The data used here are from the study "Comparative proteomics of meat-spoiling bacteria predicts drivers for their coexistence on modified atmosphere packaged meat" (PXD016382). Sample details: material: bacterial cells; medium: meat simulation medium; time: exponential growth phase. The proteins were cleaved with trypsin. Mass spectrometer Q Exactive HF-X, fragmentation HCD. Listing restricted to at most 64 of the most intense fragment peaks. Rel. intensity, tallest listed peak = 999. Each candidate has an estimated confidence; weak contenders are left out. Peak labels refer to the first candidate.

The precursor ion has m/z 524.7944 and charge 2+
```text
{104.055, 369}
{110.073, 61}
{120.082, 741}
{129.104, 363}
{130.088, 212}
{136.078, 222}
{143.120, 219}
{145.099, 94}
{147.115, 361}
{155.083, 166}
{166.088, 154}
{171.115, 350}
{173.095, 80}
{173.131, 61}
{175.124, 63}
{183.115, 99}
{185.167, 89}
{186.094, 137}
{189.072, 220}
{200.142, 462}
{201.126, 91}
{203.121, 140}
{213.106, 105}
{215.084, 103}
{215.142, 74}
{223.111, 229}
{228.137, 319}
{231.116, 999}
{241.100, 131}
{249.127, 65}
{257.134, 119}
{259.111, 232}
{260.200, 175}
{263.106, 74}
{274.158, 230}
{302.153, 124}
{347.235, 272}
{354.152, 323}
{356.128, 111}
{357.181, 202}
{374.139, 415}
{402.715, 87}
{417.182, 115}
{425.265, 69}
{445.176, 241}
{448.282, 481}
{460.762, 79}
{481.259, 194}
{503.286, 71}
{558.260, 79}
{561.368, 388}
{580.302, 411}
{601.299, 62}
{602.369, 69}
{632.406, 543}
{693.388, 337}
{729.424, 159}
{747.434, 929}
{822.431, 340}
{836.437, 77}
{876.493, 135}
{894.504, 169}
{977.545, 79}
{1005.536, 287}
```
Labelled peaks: y1 at 147.115; y2 at 260.200; y3 at 347.235; y4 at 448.282; y5 at 561.368; y6 at 632.406; y7 at 747.434; y8 at 894.504; y9 at 977.545; b2 at 155.083; b3 at 302.153; b4 at 417.182; y1-H2O at 129.104; y1-NH3 at 130.088; y7-H2O at 729.424; y8-H2O at 876.493; a3 at 274.158; imm. F at 120.082
Proposed sequence: AT[Dehydrated]FDALTSLK
Estimated probability: 45%
Other possibilities: ATFD[Dehydrated]ALTSLK 45%
Too few site-determining ions to place the modification firmly.
Source protein: Small ribosomal subunit protein uS5 (rpsE, A0AB35FZU4); Protein positions: 141-150; Species: Leuconostoc gelidum; Observed mass: 1047.574 Da